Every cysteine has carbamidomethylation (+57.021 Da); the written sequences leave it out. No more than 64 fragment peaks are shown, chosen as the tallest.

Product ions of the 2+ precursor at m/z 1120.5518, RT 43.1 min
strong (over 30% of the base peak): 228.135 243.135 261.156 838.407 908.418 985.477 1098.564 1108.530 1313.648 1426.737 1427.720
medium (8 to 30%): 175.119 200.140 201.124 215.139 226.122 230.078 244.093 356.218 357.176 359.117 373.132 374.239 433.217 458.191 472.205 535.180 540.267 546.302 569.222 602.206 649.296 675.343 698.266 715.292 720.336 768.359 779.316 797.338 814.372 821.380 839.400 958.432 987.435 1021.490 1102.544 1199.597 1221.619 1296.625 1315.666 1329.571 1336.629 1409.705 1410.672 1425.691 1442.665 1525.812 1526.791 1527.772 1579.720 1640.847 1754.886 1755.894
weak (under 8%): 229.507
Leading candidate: INEENDVINTLFYEINGSR (0.99)
Modified residues: none | Elemental formula: C97H150N26O35 | Calculated mass: 2239.0757 Da | Precursor mass error: +6.0 ppm | Intensity explained: 51% | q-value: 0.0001 | Residues the ladder does not order: I1-N2, N16-S18
Assigned peaks: 1313.648 (y11+), 1426.737 (y12+), 985.477 (y8+), 228.135 (b2+), 1098.564 (y9+), 838.407 (y7+), 1199.597 (y10+), 1525.812 (y13+), 215.139 (internal-TL), 546.302 (y5+), 675.343 (y6+), 244.093 (internal-NE), 821.380 (y7-NH3+), 433.217 (y4+), 797.338 (b7-NH3+), 200.140 (a2+), 357.176 (b3+), 1640.847 (y14+), 1755.894 (y15+ isotope), 1409.705 (y12-NH3+), 1296.625 (y11-NH3+), 698.266 (b6-NH3+), 1754.886 (y15+), 715.292 (b6+), 458.191 (internal-ENDV), 175.119 (y1+), 814.372 (b7+), 230.078 (internal-ND)
Probably mixed in: ELIEGTNDDLDNLLNLNEDISISTACDINK [z=3] - 243.135 (b2+), 261.156 (y2+), 356.218 (b3+), 374.239 (y3+), 649.296 (y5+), 720.336 (y6+), 908.418 (y8+), 987.435 (b9+), 1108.530 (y10+), 1221.619 (y11+), 1442.665 (b13+)

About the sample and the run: enzyme=trypsin. Fragmentation = HCD.